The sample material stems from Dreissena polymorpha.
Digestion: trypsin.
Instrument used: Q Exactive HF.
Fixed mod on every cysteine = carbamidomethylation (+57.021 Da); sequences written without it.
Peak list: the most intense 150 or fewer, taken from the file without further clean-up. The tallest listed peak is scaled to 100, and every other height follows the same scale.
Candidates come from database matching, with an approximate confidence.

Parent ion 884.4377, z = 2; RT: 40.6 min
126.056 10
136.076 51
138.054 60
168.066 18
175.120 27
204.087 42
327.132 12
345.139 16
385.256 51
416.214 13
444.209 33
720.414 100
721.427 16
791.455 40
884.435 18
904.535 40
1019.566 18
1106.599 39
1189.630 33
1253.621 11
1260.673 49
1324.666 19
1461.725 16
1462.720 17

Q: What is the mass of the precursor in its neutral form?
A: 1766.861 Da, found by subtracting 1.00728 from the m/z and multiplying the difference by 2.

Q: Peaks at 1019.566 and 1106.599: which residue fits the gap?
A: Between the peaks lies a gap of 87.033, matching serine (S), for which the residue mass is 87.032.

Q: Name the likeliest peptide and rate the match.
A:
- AASDVAM(ox)SDLAPTHPIR	99%

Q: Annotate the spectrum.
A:
- y1, 175.120
- y3, 385.256
- y6, 720.414
- y7, 791.455
- y8, 904.535
- y9, 1019.566
- y10, 1106.599
- y11, 1253.621
- y12, 1324.666
- b4, 345.139
- b5, 444.209
- y11-CH4SO, 1189.630
- y12-CH4SO, 1260.673
- b4-H2O, 327.132
- a5, 416.214
- p++, 884.435

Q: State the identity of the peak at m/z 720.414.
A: The peak at m/z 720.414 is y6: the last 6 residues (PTHPIR), charge 1+.

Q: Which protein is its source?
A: 14-3-3 protein epsilon (DPMN_015443, A0A9D4S663), residues 154 to 170; it is shared, with other genes numbering 1.

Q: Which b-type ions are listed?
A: b4 and b5.

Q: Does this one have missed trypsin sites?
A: Zero.